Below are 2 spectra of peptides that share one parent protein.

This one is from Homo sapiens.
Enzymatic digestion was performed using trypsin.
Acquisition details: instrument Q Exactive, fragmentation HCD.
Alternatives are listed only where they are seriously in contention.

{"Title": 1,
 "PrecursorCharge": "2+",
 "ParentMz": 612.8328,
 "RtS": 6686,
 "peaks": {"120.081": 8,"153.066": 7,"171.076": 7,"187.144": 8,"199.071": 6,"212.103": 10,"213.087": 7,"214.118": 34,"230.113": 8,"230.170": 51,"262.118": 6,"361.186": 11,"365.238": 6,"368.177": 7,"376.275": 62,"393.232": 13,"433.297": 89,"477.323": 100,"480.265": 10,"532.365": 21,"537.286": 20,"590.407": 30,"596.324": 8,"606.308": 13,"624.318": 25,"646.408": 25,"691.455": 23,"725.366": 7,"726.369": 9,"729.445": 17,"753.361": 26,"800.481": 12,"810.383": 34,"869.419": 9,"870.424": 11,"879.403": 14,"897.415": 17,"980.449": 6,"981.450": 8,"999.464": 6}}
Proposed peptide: VNFAM[Oxidation]NVGK[TMT6plex]
Confidence: 99%
Annotation:
y2: 433.297
y1: 376.275
whole tag: 230.170
b2: 214.118
y4: 646.408
y3: 532.365
y5-CH4SO: 729.445
y6-CH4SO: 800.481
b3: 361.186
imm. F: 120.081

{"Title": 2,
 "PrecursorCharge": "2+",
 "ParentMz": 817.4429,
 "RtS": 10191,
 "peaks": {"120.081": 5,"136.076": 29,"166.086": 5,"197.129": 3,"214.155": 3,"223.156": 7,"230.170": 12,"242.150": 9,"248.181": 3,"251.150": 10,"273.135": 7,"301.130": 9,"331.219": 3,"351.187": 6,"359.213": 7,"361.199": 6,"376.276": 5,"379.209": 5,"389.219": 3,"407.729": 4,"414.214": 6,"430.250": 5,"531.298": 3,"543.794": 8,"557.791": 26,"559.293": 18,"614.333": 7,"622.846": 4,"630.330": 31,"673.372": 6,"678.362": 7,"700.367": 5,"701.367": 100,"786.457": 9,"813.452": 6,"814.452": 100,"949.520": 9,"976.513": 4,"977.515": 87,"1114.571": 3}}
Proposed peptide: [TMT6plex]-EAEAAIYHLQLF
Confidence: 99%
Annotation:
b5: 701.367
b6: 814.452
b7: 977.515
b4: 630.330
imm. Y: 136.076
b8²⁺: 557.791
b3: 559.293
whole tag: 230.170
HL internal: 251.150
YH internal: 301.130
LQ internal: 242.150
a7: 949.520
a6: 786.457
HL-CO internal: 223.156
YH-CO internal: 273.135
b1: 359.213
b9²⁺: 614.333
b10²⁺: 678.362
a5: 673.372
IYH internal: 414.214
imm. F: 120.081
b2: 430.250
y1: 166.086
HLQ internal: 379.209
LQ-CO internal: 214.155
a1: 331.219
y3-H2O: 389.219
b8: 1114.571
a3: 531.298

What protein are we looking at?
Pyruvate kinase PKM (PKM, P14618).

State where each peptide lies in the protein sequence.
EAEAAIYHLQLF (384-395), VNFAMNVGK (490-498).

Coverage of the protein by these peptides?
Of 531 residues, they cover 21 (4%).